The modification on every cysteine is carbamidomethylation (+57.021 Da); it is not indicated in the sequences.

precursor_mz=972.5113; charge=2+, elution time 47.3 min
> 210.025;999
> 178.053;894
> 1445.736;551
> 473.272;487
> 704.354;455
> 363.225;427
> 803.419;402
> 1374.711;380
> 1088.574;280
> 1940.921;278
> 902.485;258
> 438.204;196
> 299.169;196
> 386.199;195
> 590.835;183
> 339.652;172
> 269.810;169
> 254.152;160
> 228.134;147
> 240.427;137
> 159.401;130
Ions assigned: y4 (473.272), y7 (704.354), y8 (803.419), y9 (902.485), y10 (1088.574), y13 (1374.711), y14 (1445.736), b2 (228.134), b3 (299.169), b4 (386.199)
Matches:
1. VQASIAANTWVVSGSPQTK	0.99
PTMs: none
Chemical formula: C85H138N24O28
Theoretical neutral mass: 1943.0112 Da
Explained intensity: 47%
Backbone bonds with an ion: 10 of 18
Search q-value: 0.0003
Precursor neutral mass: 1943.008 Da

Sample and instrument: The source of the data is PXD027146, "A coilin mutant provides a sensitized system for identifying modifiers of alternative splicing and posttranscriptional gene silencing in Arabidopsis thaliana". The origin of the sample is Arabidopsis thaliana. Conditions of this sample: strain: Col-0; material: seedlings; time: 2 weeks old. For digestion, trypsin was used. Spectra were recorded on Q Exactive using HCD fragmentation.